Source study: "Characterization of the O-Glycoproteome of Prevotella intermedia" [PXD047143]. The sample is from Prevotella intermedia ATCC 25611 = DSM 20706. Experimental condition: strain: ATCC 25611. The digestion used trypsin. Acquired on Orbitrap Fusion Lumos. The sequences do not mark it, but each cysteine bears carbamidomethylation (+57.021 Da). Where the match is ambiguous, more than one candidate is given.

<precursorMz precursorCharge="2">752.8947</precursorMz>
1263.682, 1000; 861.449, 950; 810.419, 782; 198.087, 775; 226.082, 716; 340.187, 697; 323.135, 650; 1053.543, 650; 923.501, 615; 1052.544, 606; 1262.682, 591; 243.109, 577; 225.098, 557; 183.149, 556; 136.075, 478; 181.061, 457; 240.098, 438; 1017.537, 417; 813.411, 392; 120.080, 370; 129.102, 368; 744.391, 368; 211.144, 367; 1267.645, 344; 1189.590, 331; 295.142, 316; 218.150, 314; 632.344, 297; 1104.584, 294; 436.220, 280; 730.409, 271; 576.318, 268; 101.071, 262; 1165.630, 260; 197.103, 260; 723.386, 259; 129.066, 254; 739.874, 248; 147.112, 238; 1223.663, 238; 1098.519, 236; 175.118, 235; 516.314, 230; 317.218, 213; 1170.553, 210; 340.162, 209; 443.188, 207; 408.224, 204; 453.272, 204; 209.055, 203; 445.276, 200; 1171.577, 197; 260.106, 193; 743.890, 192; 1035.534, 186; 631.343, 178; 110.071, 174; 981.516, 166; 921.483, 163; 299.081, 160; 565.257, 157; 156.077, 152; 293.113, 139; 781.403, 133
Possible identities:
1. QNPLELSFMQVAK: 0.99
Mods: none | Molecular formula: C67H109N17O20S | Theoretical neutral mass: 1503.7755 Da | Bond coverage: 11 of 12 | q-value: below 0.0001 | Source protein: Transcription termination/antitermination protein NusG (nusG, A0A0H5B8A8) | Protein's organism: Prevotella intermedia | Precursor neutral mass: 1503.775 Da | Residues whose order the peaks leave open: Q1-N2
Peak labels:
1263.682, 1000 (?); 861.449, 950 (?); 810.419, 782 (y7); 198.087, 775 (?); 226.082, 716 (b2-NH3); 340.187, 697 (internal-PLE); 323.135, 650 (b3-NH3); 1053.543, 650 (y9 isotope); 923.501, 615 (y8); 1052.544, 606 (y9); 1262.682, 591 (y11); 243.109, 577 (b2); 225.098, 557 (b2-H2O); 183.149, 556 (internal-PL-CO); 136.075, 478 (?); 181.061, 457 (?); 240.098, 438 (?); 1017.537, 417 (?); 813.411, 392 (?); 120.080, 370 (imm F); 129.102, 368 (y1-H2O); 744.391, 368 (?); 211.144, 367 (internal-PL); 1267.645, 344 (?); 1189.590, 331 (?); 295.142, 316 (?); 218.150, 314 (y2); 632.344, 297 (?); 1104.584, 294 (?); 436.220, 280 (b4-NH3); 730.409, 271 (?); 576.318, 268 (y5); 101.071, 262 (a1); 1165.630, 260 (y10); 197.103, 260 (?); 723.386, 259 (y6); 129.066, 254 (?); 739.874, 248 (?); 147.112, 238 (y1); 1223.663, 238 (?); 1098.519, 236 (?); 175.118, 235 (?); 516.314, 230 (?); 317.218, 213 (y3); 1170.553, 210 (b10-H2O); 340.162, 209 (b3); 443.188, 207 (?); 408.224, 204 (?); 453.272, 204 (internal-PLEL); 209.055, 203 (?); 445.276, 200 (y4); 1171.577, 197 (?); 260.106, 193 (internal-MQ); 743.890, 192 (precursor-H2O^2+); 1035.534, 186 (?); 631.343, 178 (?); 110.071, 174 (?); 981.516, 166 (?); 921.483, 163 (?); 299.081, 160 (?); 565.257, 157 (b5-NH3); 156.077, 152 (?); 293.113, 139 (?); 781.403, 133 (?)